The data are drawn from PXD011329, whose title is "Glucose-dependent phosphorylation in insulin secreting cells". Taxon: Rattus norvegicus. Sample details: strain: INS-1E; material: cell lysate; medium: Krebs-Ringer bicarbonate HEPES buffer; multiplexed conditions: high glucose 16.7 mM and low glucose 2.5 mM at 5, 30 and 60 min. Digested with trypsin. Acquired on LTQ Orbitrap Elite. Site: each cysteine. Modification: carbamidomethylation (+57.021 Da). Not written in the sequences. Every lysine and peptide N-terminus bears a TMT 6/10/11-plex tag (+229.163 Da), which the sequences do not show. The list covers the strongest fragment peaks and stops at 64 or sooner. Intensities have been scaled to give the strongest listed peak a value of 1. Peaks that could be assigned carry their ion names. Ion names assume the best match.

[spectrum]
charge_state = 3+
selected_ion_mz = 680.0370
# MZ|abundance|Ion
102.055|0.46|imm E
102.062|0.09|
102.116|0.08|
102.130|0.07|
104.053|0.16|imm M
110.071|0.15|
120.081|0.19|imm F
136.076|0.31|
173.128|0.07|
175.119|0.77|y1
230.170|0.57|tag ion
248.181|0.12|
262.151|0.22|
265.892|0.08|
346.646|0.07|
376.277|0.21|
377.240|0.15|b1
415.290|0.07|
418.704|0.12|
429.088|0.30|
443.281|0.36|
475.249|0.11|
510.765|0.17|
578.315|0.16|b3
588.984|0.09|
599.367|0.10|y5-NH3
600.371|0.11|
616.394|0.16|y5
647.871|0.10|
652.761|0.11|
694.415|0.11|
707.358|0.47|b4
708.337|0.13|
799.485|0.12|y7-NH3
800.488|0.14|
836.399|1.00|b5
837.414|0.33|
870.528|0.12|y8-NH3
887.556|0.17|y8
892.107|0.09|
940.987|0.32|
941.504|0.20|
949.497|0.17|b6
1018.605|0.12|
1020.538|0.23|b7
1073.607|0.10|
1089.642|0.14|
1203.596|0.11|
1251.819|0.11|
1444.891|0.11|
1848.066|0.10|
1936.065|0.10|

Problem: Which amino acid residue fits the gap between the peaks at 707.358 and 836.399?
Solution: Difference 129.041, in line with glutamate (E) (residue mass 129.043).

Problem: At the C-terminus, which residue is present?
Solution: R = arginine.

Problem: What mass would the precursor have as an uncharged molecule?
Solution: With 1.00728 as the proton mass, (m/z − 1.00728) × 3 = 2037.089 Da.

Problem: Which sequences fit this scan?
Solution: FSNEEIAMATVTALRR
How sure: 99%

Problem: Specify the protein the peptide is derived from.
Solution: Fructose-bisphosphate aldolase A (Aldoa, P05065), residues 244 to 259; it is shared, with other genes numbering 1.